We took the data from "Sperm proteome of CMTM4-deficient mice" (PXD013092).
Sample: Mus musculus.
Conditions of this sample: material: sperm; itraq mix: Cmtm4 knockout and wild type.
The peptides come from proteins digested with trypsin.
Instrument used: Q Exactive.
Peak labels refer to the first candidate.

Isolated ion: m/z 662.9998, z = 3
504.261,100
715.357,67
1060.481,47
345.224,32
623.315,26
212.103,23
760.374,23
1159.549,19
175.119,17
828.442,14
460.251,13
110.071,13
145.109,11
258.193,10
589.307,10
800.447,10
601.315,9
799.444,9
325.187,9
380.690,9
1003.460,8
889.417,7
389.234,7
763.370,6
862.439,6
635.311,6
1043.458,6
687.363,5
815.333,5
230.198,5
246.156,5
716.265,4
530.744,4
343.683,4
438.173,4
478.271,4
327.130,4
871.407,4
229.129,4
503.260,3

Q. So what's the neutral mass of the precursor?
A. By the relation M = (m/z − 1.00728) × 3, M is 1985.978 Da.

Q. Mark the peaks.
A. 175.12 y(1) +R | 246.16 y(2) +A | 345.22 y(3) +V | 460.25 y(4) +D | 623.32 y(5) +Y | 760.37 y(6) +H | 380.69 y(6)++ | 889.42 y(7) +E | 1003.46 y(8) +N | 1060.48 y(9) +G | 530.74 y(9)++ | 1159.55 y(10) +V | 258.19 b(1) +[+144.1021]-I | 389.23 b(2) +M | 504.26 b(3) +D | 601.32 b(4) +P | 715.36 b(5) +N | 828.44 b(6) +I | 229.13 y(2)-NH3 | 1043.46 y(9)-NH3 | 230.20 a(1) | 687.36 a(5) | 800.45 a(6) | 212.10 PN internal | 325.19 PNI internal | 327.13 DPN internal | 438.17 GNEH internal | 110.07 imm. H | 145.11 tag ion

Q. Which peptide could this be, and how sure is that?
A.
1) [+144.1021]-IMDPNIVGNEHYDVAR - 0.99

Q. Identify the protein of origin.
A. ATP synthase F(1) complex catalytic subunit beta, mitochondrial (Atp5f1b, P56480), residues 407 to 422.